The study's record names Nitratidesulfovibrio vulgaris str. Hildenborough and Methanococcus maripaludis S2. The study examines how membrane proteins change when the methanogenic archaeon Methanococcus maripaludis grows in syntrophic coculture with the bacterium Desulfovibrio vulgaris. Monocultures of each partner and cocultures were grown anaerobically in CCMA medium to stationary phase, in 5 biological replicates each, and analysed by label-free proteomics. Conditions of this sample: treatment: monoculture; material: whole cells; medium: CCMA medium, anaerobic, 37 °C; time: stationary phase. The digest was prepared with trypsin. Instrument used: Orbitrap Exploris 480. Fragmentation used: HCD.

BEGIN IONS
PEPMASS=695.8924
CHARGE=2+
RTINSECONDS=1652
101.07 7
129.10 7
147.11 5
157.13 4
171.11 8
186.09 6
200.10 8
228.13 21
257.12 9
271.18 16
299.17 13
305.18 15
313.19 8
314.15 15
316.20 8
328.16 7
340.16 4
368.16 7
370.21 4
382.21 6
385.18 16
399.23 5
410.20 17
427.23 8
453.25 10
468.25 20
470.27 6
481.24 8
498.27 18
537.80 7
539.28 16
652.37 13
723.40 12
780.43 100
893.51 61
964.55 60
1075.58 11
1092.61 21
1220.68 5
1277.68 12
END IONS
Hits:
  IGGAQAIGALAYGTK: 99%
Precursor error: +6.2 ppm
Matched intensity: 90%
Protein match: Histidinol dehydrogenase (hisD, P60862)
Residues: 184-198
Protein's organism: Methanococcus maripaludis
Precursor neutral mass: 1389.770 Da
Stretches of unproven order: G13-T14
Annotation:
| m/z | ion |
|---|---|
| 147.11 | y(1)+ |
| 305.18 | y(3)+ |
| 468.25 | y(4)+ |
| 539.28 | y(5)+ |
| 652.37 | y(6)+ |
| 723.40 | y(7)+ |
| 780.43 | y(8)+ |
| 893.51 | y(9)+ |
| 964.55 | y(10)+ |
| 1092.61 | y(11)+ |
| 1277.68 | y(14)+ |
| 171.11 | b(2)+ |
| 228.13 | b(3)+ |
| 299.17 | b(4)+ |
| 427.23 | b(5)+ |
| 498.27 | b(6)+ |
| 129.10 | y(1)-H2O+ |
| 1075.58 | y(11)-NH3+ |
| 537.80 | y(11)-H2O++ |
| 410.20 | b(5)-NH3+ |
| 481.24 | b(6)-NH3+ |
| 271.18 | a(4)+ |
| 399.23 | a(5)+ |
| 470.27 | a(6)+ |
| 186.09 | internal GGA |
| 200.10 | internal AQ |
| 257.12 | internal GAQ |
| 313.19 | internal QAI |
| 314.15 | internal GGAQ |
| 328.16 | internal GAQA |
| 370.21 | internal QAIG |
| 101.07 | Q immonium |